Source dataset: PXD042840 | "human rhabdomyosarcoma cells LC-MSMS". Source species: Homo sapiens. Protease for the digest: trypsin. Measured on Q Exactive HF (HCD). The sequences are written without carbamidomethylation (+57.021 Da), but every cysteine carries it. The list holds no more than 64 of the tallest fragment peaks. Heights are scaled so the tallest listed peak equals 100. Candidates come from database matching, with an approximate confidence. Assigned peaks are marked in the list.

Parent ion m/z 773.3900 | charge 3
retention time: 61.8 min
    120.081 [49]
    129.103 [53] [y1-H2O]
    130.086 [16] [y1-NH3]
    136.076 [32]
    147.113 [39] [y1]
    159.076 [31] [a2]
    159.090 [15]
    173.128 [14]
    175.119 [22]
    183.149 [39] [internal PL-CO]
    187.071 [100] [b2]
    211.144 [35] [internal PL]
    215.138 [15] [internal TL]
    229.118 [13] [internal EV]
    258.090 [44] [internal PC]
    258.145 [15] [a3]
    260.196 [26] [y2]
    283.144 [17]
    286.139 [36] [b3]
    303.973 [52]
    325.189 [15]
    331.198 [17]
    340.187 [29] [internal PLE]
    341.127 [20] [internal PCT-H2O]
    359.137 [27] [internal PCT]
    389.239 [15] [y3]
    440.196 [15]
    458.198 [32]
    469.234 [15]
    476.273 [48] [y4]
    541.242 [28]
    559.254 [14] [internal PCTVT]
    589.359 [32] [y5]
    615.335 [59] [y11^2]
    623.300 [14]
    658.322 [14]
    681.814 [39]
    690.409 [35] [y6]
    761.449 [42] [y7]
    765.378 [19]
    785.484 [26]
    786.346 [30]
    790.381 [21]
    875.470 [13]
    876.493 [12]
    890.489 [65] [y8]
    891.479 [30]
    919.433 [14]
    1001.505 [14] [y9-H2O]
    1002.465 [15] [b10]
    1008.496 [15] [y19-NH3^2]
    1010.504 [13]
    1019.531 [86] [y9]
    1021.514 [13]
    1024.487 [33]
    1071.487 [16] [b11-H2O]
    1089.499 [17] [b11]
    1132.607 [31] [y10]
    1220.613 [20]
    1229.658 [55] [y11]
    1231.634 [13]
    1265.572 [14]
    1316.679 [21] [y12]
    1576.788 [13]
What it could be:
1. GEVPCTVTSASPLEEATLSELK: 99%
PTMs: only the fixed ones; Chemical formula: C98H164N24O38S; Share of listed intensity explained: 62%; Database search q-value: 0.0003; Protein match: ATP synthase peripheral stalk subunit OSCP, mitochondrial (ATP5PO, P48047); Taxon: Homo sapiens; Precursor neutral mass: 2317.148 Da